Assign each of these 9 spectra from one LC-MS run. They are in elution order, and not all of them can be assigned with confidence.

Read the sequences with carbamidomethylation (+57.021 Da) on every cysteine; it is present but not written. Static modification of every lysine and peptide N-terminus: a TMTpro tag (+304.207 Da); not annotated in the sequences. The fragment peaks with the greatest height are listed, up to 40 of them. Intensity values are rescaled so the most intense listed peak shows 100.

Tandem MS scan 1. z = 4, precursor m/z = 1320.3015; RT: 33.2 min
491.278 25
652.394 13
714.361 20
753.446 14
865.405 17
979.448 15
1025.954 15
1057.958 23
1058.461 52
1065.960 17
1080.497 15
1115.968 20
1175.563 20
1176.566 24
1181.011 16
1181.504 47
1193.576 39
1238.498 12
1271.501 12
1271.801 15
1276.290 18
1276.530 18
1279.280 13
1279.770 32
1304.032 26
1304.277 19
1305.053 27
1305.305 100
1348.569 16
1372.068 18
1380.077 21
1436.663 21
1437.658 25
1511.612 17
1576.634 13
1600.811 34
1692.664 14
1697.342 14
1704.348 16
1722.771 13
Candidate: unassigned

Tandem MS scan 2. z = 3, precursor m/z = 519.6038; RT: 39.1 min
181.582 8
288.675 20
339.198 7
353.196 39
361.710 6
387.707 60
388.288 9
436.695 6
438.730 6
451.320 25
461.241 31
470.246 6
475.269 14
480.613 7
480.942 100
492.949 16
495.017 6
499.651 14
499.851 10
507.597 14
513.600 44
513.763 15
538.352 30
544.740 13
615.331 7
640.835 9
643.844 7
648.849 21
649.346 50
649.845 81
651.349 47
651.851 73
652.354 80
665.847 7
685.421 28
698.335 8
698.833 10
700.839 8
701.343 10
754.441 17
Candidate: no reliable match

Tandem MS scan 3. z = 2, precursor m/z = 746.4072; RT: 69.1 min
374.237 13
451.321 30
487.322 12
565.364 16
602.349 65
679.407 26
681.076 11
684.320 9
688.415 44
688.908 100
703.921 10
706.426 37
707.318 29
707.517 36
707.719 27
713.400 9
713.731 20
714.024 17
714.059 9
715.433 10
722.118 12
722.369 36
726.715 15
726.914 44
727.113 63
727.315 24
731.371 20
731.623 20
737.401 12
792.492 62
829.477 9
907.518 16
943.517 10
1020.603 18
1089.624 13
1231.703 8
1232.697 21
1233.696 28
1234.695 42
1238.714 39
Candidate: S(ph)LDINNK (firm)
Share of listed intensity explained: 27% | From protein: Protein transport protein SEC20, putative (PF3D7_1316800, A0A5K1K9E7) | Organism: Plasmodium falciparum | Order taken from the database: none
Peak assignments: y1 at 451.32 | y2 at 565.36 | y3 at 679.41 | y4 at 792.49 | y5 at 907.52 | y6 at 1020.60 | b2-H3PO4 at 487.32 | b3-H3PO4 at 602.35 | b4-H3PO4 at 715.43 | b5-H3PO4 at 829.48 | b6-H3PO4 at 943.52 | parent-H2O++ at 737.40

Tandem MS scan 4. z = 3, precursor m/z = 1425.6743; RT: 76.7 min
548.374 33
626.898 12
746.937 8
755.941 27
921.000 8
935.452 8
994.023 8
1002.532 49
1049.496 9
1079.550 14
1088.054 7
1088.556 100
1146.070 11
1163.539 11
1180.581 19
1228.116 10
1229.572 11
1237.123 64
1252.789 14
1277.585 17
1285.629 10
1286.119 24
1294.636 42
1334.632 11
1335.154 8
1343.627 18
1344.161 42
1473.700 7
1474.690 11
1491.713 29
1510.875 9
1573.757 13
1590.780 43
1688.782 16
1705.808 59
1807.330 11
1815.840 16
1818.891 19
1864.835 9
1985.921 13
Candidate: NQDDRTEHQVDDNNDS(ph)DYLQIES(ph)VPKK (speculative) or NQDDRTEHQVDDNNDS(ph)DY(ph)LQIESVPKK (speculative) or NQDDRTEHQVDDNNDSDY(ph)LQIES(ph)VPKK (speculative)
Peak assignments, assuming the first: y12++ at 1088.05 | y24++ at 1807.33 | y25++ at 1864.84 | b7 at 1163.54 | b14 at 1985.92 | y12-NH3++ at 1079.55 | y25-H3PO4++ at 1815.84

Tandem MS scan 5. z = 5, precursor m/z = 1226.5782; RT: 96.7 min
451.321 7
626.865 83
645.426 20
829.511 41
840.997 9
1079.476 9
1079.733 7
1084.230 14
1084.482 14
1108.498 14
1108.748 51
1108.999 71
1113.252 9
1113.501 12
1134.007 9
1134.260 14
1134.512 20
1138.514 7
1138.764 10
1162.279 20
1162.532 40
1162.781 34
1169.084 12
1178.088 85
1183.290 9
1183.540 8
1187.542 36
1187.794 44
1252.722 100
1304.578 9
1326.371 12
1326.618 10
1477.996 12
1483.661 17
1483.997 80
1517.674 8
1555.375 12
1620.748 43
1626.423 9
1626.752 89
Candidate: no peptide assigned

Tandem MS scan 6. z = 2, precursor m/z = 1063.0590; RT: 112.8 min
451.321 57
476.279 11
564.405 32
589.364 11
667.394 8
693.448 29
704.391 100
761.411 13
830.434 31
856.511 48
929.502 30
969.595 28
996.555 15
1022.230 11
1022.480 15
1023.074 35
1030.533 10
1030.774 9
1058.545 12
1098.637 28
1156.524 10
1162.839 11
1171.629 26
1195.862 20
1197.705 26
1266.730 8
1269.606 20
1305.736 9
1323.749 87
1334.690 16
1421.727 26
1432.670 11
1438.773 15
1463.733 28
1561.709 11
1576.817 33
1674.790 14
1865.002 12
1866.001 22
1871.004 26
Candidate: unassigned

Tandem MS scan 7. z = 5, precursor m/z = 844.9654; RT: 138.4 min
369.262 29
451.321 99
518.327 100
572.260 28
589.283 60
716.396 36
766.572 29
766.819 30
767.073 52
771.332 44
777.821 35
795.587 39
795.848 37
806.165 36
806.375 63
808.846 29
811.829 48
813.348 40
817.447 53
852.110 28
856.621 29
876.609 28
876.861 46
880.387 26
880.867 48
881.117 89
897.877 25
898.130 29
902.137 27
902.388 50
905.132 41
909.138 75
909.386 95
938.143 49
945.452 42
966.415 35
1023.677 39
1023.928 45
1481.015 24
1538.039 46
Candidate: unassigned

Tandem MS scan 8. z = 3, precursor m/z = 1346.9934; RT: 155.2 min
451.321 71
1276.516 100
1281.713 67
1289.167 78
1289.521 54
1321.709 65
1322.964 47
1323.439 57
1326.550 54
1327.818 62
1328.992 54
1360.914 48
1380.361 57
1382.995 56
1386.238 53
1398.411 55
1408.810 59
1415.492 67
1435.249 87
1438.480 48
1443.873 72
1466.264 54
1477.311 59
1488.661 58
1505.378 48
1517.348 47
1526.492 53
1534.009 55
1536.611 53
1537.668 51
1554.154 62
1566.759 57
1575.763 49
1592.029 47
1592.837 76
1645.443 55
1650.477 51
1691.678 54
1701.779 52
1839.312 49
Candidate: no reliable match

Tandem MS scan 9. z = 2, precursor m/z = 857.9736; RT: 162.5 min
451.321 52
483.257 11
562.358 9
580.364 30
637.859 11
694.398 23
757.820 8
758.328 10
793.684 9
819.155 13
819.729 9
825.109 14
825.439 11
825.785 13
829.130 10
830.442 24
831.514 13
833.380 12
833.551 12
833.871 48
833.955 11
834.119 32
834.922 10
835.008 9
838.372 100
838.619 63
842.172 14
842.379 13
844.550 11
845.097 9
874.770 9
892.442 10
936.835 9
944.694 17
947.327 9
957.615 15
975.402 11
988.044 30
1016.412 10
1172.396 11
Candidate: no confident match

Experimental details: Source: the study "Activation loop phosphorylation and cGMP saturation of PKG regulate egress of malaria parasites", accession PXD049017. This one is from Plasmodium falciparum 3D7. Sample conditions: strain: 3D7; material: schizonts; treatment: compound 2 for 2 h then washout for 15 min; extract: phosphopeptides (SMOAC TiO2 and Fe-NTA), high pH reversed-phase fraction; tmt mix: PKG-GFP control, pkg T695A and pkg T695E lines (rapamycin treated), 3 biological x 2 technical replicates; fraction: 4. Digestion enzyme: trypsin. The instrument in this experiment was Orbitrap Eclipse; ions were fragmented by CID.